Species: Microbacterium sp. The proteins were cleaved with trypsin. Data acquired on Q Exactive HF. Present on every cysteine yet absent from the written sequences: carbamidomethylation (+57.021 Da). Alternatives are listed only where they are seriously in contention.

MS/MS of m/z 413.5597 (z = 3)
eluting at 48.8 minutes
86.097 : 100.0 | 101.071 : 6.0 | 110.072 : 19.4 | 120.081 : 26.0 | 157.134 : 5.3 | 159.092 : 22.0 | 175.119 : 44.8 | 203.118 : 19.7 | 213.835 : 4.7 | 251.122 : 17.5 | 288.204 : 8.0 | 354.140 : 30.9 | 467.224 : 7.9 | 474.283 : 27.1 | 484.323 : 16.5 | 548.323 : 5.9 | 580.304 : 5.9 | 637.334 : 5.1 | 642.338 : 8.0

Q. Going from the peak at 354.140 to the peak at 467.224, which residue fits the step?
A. The peaks are 113.084 apart, matching leucine or isoleucine (L/I) with residue mass 113.084.

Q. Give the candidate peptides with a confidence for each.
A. SEHIIGQWLR 99%

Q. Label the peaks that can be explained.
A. 175.12 is y1+, 288.20 is y2+, 474.28 is y3+, 354.14 is b3+, 467.22 is b4+, 580.30 is b5+, 637.33 is b6+, 642.34 is y5-NH3+, 86.10 is L/I immonium, 101.07 is Q immonium, 110.07 is H immonium, 159.09 is W immonium